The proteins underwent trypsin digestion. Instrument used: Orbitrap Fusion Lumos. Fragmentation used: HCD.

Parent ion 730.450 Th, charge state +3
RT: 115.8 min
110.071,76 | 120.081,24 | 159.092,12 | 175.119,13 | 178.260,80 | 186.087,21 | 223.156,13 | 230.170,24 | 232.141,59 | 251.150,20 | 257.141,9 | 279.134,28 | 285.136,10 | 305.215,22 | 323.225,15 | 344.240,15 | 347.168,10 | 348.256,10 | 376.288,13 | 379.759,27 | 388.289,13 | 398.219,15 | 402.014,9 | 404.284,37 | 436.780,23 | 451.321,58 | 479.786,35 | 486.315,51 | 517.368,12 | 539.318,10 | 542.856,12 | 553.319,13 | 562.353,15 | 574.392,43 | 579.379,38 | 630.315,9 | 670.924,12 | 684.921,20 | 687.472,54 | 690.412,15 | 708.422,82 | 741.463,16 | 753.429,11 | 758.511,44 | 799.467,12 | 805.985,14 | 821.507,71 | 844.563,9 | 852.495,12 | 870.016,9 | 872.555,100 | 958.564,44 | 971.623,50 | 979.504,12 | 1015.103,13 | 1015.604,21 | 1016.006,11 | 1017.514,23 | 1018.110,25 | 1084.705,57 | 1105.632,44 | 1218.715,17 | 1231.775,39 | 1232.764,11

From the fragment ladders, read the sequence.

Neutral precursor mass: 2188.328 Da, from m/z 730.450 at charge 3+.

The y series goes from the C-terminus, and its starting value is water plus a proton (19.018):
y1 451.321: +432.303 = K(+304.21)
y2 579.379: +128.058 = Q
y3 708.422: +129.043 = E
y4 821.507: +113.085 = L/I
y5 958.564: +137.057 = H
y6 1105.632: +147.068 = F
y7 1218.715: +113.083 = L/I
Subtracting the last y ion from MH+: 970.62 = an unresolved gap

b series, read from the N-terminus, beginning at a proton (1.007):
b1 404.284: +403.277 = V with the terminal +304.21
b2 517.368: +113.084 = L/I
b3 574.392: +57.024 = G
b4 687.472: +113.080 = L/I
b5 758.511: +71.039 = A
b6 872.555: +114.044 = N
b7 971.623: +99.068 = V
b8 1084.705: +113.082 = L/I
b9 1231.775: +147.070 = F

Record: peptide (+304.21)-VLGIANVLFHLEQK(+304.21), matched; mass 2188.323 Da, calculated. The mass differences alone cannot distinguish L from I.

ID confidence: high, 99%
Peak identities: immonium H at 110.07, immonium F at 120.08, int(AN) at 186.09, int(HL-28) at 223.16, int(HL) at 251.15, int(FH-28) at 257.14, int(FH) at 285.14, whole tag at 305.22, a1 at 376.29, int(LFH) at 398.22, b1 at 404.28, y1 at 451.32, y5^2+ at 479.79, b2 at 517.37, y11^3+ at 539.32, y6^2+ at 553.32, y2-17 at 562.35, b3 at 574.39, y2 at 579.38, b10^2+ at 684.92, b4 at 687.47, y3-18 at 690.41, y3 at 708.42, b11^2+ at 741.46, b5 at 758.51, y11-18^2+ at 799.47, b12^2+ at 805.99, y4 at 821.51, a6 at 844.56, b13^2+ at 870.02, b6 at 872.56, y5 at 958.56, b7 at 971.62, b8 at 1084.71, y6 at 1105.63, y7 at 1218.72, b9 at 1231.78